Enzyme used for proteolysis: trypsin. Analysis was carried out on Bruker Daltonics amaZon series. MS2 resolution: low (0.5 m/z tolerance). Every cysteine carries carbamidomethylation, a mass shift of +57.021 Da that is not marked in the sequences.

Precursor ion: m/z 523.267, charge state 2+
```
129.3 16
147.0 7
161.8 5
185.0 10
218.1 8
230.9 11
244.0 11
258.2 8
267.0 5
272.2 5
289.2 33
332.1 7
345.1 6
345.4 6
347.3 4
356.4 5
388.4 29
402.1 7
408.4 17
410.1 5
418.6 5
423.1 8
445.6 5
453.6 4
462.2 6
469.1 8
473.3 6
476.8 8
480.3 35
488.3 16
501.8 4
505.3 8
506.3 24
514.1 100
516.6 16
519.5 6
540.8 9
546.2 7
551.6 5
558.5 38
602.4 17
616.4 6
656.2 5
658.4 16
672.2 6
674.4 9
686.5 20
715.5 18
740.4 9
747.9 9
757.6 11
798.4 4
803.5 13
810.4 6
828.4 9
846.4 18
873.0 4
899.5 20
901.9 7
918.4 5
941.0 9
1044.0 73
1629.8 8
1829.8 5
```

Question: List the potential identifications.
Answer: DDEQGIVAAK, 99%

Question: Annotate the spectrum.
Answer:
m/z 218.1: y2
m/z 289.2: y3
m/z 388.4: y4
m/z 558.5: y6
m/z 686.5: y7
m/z 408.4: y8(2+)
m/z 488.3: b4
m/z 658.4: b6
m/z 757.6: b7
m/z 828.4: b8
m/z 899.5: b9
m/z 129.3: y1-18
m/z 272.2: y3-17
m/z 740.4: b7-17
m/z 810.4: b8-18
m/z 332.1: a3
m/z 514.1: parent-18(2+)

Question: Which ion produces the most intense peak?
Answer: The peak at m/z 514.1 is parent-18(2+): the whole peptide after loss of water.

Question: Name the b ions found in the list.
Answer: b4, b6, b7, b8 and b9.

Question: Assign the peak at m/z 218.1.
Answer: m/z 218.1 is identified as y2, representing the last 2 residues (AK), charge 1+.